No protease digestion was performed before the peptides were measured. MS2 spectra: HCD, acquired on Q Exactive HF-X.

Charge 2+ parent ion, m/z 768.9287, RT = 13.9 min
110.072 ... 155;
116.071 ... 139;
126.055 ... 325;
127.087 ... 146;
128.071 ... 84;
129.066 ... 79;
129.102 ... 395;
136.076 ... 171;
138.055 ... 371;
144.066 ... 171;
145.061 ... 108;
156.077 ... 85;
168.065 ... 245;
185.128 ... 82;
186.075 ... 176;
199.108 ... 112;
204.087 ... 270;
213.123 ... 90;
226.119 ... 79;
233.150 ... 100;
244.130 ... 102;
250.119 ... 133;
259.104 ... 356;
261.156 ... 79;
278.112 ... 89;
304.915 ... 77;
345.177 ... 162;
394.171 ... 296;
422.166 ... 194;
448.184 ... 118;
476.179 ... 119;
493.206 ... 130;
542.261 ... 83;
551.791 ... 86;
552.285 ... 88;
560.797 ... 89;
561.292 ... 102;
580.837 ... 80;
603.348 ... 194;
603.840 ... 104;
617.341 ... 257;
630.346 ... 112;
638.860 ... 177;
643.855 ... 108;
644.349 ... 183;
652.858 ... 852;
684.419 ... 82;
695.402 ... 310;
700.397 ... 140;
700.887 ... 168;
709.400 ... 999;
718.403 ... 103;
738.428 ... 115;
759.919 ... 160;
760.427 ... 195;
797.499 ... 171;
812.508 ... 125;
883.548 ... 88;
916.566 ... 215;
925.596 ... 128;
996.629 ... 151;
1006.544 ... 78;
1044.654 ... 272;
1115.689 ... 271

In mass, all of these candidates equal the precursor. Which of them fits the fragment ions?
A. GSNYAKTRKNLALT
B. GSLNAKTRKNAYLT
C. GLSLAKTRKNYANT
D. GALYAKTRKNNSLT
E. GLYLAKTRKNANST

A: GSNYAKTRKNLALT.

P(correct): 99%
Assigned peaks:
  709.400 b13++
  652.858 b12++
  259.104 b3
  394.171 a4
  1044.654 y9
  1115.689 y10
  617.341 b11++
  916.566 y8
  760.427 parent-H2O++ 13C
  422.166 b4
  644.349 b12-NH3++
  136.076 Y immonium
  797.499 y7-H2O
  700.887 b13-NH3++
  759.919 parent-H2O++
  700.397 b13-H2O++
  250.119 int NY-CO
  493.206 b5
  476.179 b5-NH3
  643.855 b12-H2O++
  145.061 b2
  233.150 y2
  560.797 b10++
  278.112 int NY
  552.285 b10-NH3++
  551.791 b10-H2O++
  185.128 int LA
  1006.544 b9